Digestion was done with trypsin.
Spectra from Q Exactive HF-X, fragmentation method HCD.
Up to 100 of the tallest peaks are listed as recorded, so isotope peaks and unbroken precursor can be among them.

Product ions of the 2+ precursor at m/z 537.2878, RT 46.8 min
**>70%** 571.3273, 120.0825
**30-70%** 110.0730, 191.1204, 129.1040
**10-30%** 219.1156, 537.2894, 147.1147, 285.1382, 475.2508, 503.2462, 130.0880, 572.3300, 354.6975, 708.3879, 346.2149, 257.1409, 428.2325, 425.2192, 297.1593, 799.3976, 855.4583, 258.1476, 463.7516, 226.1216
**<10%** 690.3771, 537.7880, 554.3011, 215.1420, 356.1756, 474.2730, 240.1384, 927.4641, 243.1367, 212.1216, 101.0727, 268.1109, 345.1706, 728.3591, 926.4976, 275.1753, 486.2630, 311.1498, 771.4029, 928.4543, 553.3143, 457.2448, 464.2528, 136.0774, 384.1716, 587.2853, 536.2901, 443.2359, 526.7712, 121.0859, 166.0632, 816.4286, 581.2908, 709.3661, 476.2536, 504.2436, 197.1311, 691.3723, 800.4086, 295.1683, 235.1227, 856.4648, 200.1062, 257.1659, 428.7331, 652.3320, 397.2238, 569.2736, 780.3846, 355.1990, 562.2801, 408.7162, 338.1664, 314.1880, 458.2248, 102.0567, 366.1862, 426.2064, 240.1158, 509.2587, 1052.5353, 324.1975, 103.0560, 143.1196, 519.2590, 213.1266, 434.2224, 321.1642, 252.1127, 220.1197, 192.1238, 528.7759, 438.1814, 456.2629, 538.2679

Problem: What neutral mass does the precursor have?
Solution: 1072.561 Da, calculated as (m/z − 1.00728) × 2.

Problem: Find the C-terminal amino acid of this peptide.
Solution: K, that is, lysine.

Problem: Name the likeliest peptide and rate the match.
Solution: FAFHPQAQK
ID confidence: 0.99

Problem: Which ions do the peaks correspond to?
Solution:
* 101.0727 = imm(Q)
* 110.0730 = imm(H)
* 120.0825 = imm(F)
* 121.0859 = imm(F) 13C
* 129.1040 = y(1)-H2O
* 130.0880 = y(1)-NH3
* 147.1147 = y(1)
* 191.1204 = a(2)
* 192.1238 = a(2) 13C
* 200.1062 = int. QA
* 219.1156 = b(2)
* 220.1197 = b(2) 13C
* 226.1216 = int. PQ
* 235.1227 = int. HP
* 257.1409 = int. FH-CO
* 257.1659 = y(2)-H2O
* 258.1476 = y(2)-NH3
* 275.1753 = y(2)
* 285.1382 = int. FH
* 297.1593 = int. PQA
* 346.2149 = y(3)
* 354.6975 = y(6)++
* 355.1990 = y(6)++ 13C
* 356.1756 = int. AFH
* 366.1862 = b(3)
* 425.2192 = int. PQAQ
* 428.2325 = y(7)++
* 428.7331 = y(7)++ 13C
* 434.2224 = int. HPQA
* 456.2629 = y(4)-H2O
* 457.2448 = y(4)-NH3
* 463.7516 = y(8)++
* 464.2528 = y(8)++ 13C
* 474.2730 = y(4)
* 475.2508 = a(4)
* 476.2536 = a(4) 13C
* 503.2462 = b(4)
* 528.7759 = precursor-NH3++
* 537.2894 = precursor++
* 537.7880 = precursor++ 13C
* 554.3011 = y(5)-NH3
* 571.3273 = y(5)
* 572.3300 = y(5) 13C
* 708.3879 = y(6)
* 728.3591 = b(6)
* 771.4029 = a(7)
* 799.3976 = b(7)
* 855.4583 = y(7)
* 856.4648 = y(7) 13C
* 926.4976 = y(8)
* 927.4641 = b(8)

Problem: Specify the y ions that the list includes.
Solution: y1, y2, y3, y4, y5, y6, y7 and y8.